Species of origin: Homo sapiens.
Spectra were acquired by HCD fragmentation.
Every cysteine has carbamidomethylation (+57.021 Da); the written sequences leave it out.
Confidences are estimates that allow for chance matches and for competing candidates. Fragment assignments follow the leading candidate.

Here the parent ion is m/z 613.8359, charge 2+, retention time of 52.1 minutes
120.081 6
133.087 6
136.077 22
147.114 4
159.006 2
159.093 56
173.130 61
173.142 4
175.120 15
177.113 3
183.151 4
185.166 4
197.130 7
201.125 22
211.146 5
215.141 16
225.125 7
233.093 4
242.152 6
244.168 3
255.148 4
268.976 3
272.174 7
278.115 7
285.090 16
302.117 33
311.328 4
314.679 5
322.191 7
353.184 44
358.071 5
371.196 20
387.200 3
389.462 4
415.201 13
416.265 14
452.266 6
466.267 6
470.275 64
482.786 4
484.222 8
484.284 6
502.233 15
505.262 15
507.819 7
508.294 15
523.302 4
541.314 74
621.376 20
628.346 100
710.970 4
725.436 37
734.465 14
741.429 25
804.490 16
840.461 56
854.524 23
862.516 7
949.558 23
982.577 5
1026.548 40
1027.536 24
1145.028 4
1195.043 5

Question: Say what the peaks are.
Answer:
175.120  y1 +R
272.174  y2 +P
470.275  y4 +PT
541.314  y5 +A
725.436  y7 +LA
840.461  y8 +D
1026.548  y9 +W
201.125  b2 +SI
387.200  b3 +W
502.233  b4 +D
255.148  y2-17
452.266  y4-18
523.302  y5-18
505.262  y9-17(2+)
484.222  b4-18
173.130  a2
302.117  int WD
371.196  int DLAA
415.201  int IWD
159.093  imm(W)

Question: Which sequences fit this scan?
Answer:
#1 SIWDLAAPTPR - confident, 99%

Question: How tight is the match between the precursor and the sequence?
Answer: +9.6 ppm, based on a calculated m/z of 613.8300.

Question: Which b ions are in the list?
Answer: b2, b3 and b4.